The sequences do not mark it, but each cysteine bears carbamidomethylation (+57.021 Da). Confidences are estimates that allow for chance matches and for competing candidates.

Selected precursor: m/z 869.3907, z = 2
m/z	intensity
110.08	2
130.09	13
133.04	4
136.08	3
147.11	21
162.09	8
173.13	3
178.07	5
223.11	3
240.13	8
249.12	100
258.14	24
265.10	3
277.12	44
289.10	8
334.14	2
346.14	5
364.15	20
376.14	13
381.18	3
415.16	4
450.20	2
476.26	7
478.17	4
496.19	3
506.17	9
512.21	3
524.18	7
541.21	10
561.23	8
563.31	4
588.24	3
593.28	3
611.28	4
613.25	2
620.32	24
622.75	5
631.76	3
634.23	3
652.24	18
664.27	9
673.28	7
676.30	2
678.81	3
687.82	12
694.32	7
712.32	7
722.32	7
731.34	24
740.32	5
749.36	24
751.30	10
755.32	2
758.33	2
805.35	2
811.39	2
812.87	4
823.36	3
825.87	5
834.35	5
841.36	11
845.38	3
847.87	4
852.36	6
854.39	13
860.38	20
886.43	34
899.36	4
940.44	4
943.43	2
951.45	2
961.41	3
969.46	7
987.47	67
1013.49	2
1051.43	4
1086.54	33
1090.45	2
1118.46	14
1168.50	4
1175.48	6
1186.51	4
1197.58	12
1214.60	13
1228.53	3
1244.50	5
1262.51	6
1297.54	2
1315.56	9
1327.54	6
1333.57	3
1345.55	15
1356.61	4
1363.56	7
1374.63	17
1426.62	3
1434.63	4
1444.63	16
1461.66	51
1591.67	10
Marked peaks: 147.11 y1 +K; 563.31 y5; 620.32 y6 +G; 749.36 y7 +E; 886.43 y8 +H; 987.47 y9 +T; 1086.54 y10 +V; 1214.60 y11 +Q; 1374.63 y12 +C; 687.82 y12^2; 1461.66 y13 +S; 731.34 y13^2; 812.87 y14^2 +Y; 277.12 b2 +[Delta:H(2)C(2)]-SY; 364.15 b3 +S; 524.18 b4 +C; 652.24 b5 +Q; 852.36 b7 +VT; 1118.46 b9 +HE; 1175.48 b10 +G; 588.24 b10^2; 1262.51 b11 +S; 631.76 b11^2; 1363.56 b12 +T; 1591.67 b14 +VE; 130.09 y1-17; 258.14 y2-18; 969.46 y9-18; 1197.58 y11-17; 1356.61 y12-18; 678.81 y12-18^2; 722.32 y13-18^2; 346.14 b3-18; 506.17 b4-18; 634.23 b5-18; 834.35 b7-18; 1244.50 b11-18; 622.75 b11-18^2; 1345.55 b12-18; 673.28 b12-18^2; 249.12 a2; 496.19 a4; 860.38 p-18^2; 289.10 int(CQ); 133.04 imm. C(cam); 136.08 imm. Y
Best hit: [Delta:H(2)C(2)]-SYSCQVTHEGSTVEK
Confidence: 45%
Observed mass: 1736.767 Da

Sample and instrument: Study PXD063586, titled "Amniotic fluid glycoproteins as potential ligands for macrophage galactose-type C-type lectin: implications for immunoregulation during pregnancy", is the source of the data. The analysed material came from Homo sapiens. Experimental condition: material: amniotic fluid. The sample was digested using trypsin. Data were collected on Orbitrap Exploris 480.